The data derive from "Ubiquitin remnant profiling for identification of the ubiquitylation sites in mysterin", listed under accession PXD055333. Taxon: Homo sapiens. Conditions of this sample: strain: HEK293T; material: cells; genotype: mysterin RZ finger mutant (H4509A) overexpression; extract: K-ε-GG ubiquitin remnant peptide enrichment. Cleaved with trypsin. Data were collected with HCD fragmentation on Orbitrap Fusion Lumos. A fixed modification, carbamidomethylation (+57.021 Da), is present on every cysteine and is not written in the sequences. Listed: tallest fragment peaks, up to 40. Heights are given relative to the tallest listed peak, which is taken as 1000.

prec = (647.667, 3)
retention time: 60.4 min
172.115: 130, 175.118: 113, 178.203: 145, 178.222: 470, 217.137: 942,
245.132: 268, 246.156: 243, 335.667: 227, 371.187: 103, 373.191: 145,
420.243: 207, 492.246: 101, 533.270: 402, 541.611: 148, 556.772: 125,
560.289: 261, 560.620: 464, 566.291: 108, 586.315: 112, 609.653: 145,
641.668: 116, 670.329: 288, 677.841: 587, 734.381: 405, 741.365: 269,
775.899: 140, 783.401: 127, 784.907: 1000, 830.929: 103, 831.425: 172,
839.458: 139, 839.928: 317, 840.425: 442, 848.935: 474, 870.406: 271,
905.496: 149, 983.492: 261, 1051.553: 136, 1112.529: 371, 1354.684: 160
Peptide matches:
  MLQTLK(gg)ELEAHSAEAR	99%
Modified residues: a diglycine remnant of ubiquitin on K6 | Elemental formula: C81H137N25O28S | Calculated monoisotopic mass: 1939.9786 Da | Backbone bonds with an ion: 12 of 15 | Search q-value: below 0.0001 | Source protein: Myb-binding protein 1A (MYBBP1A, Q9BQG0) | Protein positions: 576-591
Matched peaks: y(1) (175.118); a(2) (217.137); b(2) (245.132); y(2) (246.156); y(6) 2+ (335.667); y(7) 2+ (371.187); b(3) (373.191); y(9) 2+ (492.246); y(5) (533.270); y(10) 2+ (556.772); y(14) 3+ (566.291); precursor-H2O 3+ (641.668); y(6) (670.329); y(11) 2+ (677.841); y(12) 2+ (734.381); y(7) (741.365); y(13)-H2O 2+ (775.899); y(13) 2+ (784.907); y(14)-H2O 2+ (839.928); y(14)-NH3 2+ (840.425); y(14) 2+ (848.935); y(8) (870.406); y(9) (983.492); y(10) (1112.529); y(11) (1354.684)